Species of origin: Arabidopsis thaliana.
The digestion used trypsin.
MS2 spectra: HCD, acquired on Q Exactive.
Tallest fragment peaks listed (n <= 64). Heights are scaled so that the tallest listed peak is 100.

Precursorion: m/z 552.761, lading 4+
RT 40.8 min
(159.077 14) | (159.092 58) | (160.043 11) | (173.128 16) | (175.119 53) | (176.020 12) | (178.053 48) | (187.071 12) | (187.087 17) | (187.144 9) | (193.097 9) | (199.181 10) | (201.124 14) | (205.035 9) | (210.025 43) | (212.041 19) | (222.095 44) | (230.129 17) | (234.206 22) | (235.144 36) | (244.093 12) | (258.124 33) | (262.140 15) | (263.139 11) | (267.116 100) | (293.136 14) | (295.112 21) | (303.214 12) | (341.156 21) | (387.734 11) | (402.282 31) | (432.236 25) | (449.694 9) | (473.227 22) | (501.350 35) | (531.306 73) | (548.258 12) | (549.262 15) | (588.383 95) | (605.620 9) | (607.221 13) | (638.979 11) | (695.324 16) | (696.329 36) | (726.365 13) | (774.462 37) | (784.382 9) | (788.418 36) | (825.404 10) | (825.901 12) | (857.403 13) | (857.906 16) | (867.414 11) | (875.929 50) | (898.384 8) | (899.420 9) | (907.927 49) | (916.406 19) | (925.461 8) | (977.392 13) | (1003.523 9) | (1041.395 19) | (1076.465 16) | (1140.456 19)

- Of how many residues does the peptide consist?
  Peptide length = 17 residues.

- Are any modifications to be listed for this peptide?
  Yes (oxidation on M5).

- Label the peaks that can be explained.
  159.09 imm. W | 175.12 y1 | 267.12 a2 | 295.11 b2 | 303.21 y2 | 387.73 y6++ | 402.28 y3 | 501.35 y4 | 548.26 prec-H2O++++ | 588.38 y5 | 605.62 y14+++ | 774.46 y6 | 825.40 y13-CH4SO++ | 825.90 y13-CH4SO++ 13C | 857.40 y13++ | 857.91 y13++ 13C | 875.93 y14-CH4SO++ | 899.42 y14-NH3++ | 907.93 y14++ | 1003.52 y8

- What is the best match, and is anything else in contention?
  MYVTM[Oxidation]DRYENDWSVVKR (very strong, 99%)

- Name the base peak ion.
  m/z 267.116: a2, the first 2 residues (MY), charge 1+, minus CO.

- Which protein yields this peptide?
  Probable 2,3-bisphosphoglycerate-independent phosphoglycerate mutase 2 (PGM2, Q9M9K1), residues 208 to 224 (shared; other genes: 1).

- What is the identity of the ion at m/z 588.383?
  The peak at m/z 588.383 belongs to y5, i.e. the last 5 residues (SVVKR), charge 1+.